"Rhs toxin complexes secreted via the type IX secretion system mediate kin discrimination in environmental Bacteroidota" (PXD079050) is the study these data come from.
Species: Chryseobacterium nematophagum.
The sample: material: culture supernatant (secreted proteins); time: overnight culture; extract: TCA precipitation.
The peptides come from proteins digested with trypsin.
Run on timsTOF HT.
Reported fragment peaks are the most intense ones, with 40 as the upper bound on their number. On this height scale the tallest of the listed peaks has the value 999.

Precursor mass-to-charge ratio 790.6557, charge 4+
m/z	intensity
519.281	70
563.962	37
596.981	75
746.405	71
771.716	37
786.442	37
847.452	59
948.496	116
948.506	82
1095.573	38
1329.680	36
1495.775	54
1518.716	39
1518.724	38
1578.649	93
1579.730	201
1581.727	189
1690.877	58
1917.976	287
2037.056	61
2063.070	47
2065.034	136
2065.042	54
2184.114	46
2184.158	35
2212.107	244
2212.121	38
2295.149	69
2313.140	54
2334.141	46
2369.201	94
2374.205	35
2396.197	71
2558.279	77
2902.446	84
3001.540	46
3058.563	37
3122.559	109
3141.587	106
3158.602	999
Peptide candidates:
- TGVSEKPKPQVTNEHGVEFFTTNIGDVTK, strong, 90%
Molecular formula: C139H219N37O47
Monoisotopic mass: 3158.5884 Da
Error: +1.7 ppm
Share of listed intensity explained: 42%
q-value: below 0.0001
Protein: N-acetylmuramoyl-L-alanine amidase (D1632_14775, A0A3M7L9E0)
Organism: Chryseobacterium nematophagum
Residues the ladder does not order: S4-K6, P7-E14, H15-G16, N23-I24, G25-K29
Interpreted peaks: 519.281 y5, 563.962 b16^3+, 596.981 b17^3+, 746.405 y7, 771.716 b21^3+, 847.452 y8, 948.496 y9, 1095.573 y10, 1495.775 b14, 1917.976 b18, 2065.034 b19, 2184.114 a20, 2212.107 b20, 2295.149 b21-18, 2313.140 b21, 2396.197 b22-18, 2558.279 y23, 2902.446 y26, 3001.540 y27, 3058.563 y28